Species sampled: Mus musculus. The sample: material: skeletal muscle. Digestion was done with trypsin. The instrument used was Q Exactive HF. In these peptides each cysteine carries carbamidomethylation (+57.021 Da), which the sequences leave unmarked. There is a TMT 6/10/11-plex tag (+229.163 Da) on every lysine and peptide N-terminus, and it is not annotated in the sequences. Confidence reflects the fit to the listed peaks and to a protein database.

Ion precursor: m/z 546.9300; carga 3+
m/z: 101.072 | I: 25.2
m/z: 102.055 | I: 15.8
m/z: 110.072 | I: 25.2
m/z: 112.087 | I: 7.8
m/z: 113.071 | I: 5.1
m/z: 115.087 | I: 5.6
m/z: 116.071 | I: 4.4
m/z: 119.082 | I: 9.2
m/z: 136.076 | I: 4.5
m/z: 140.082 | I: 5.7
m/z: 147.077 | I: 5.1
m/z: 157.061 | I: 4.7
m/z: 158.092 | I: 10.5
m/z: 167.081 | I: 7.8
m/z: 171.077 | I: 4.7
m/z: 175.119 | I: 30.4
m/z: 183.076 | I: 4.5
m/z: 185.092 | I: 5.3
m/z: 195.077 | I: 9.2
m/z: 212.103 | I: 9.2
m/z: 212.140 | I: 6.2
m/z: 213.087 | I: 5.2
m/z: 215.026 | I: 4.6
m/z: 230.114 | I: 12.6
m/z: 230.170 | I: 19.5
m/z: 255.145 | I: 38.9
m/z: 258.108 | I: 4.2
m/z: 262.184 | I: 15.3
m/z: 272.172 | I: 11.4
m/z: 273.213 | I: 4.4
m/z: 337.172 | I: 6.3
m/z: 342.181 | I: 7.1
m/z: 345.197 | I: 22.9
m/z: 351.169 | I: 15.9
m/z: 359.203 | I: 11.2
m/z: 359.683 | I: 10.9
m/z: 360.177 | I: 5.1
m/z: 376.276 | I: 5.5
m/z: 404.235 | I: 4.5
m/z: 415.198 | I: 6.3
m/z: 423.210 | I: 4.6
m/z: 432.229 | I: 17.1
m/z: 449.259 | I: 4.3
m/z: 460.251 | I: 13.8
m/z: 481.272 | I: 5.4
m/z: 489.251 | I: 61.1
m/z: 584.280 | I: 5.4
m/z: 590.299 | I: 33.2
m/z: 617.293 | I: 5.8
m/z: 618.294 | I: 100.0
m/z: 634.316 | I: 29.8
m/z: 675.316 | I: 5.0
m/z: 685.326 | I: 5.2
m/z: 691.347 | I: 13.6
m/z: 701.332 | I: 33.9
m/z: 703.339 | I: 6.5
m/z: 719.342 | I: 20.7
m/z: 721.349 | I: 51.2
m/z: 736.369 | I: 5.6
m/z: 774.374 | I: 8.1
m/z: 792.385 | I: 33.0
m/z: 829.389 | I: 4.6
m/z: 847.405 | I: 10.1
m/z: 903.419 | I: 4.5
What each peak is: 618.294 is b(4) | 489.251 is b(3) | 721.349 is y(7) | 255.145 is y(2)-NH3 | 701.332 is b(5)-H2O | 590.299 is a(4) | 792.385 is y(8) | 175.119 is y(1) | 634.316 is y(6) | 101.072 is immonium Q | 345.197 is b(1) | 719.342 is b(5) | 230.170 is tag ion | 432.229 is b(2) | 102.055 is immonium E | 460.251 is y(4) | 691.347 is a(5) | 230.114 is TQ internal | 272.172 is y(2) | 359.203 is y(3) | 158.092 is y(1)-NH3 | 847.405 is b(6) | 212.103 is TQ-H2O internal | 774.374 is y(8)-H2O | 112.087 is immonium R-NH3 | 167.081 is SP-H2O internal | 342.181 is y(3)-NH3 | 703.339 is y(7)-H2O | 617.293 is y(6)-NH3 | 185.092 is SP internal | 829.389 is b(6)-H2O | 404.235 is a(2) | 903.419 is y(9)-NH3
Proposed peptide: DSGETQASSSTSPR (confident, 99%)
Modified residues: only the fixed ones; Elemental formula: C61[13C]4H108N19[15N]O29; Explained intensity: 76%; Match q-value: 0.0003; Source protein: Non-homologous end-joining factor 1 (Nhej1, Q3KNJ2); Position in protein: 234-247; Order not shown by the fragments: none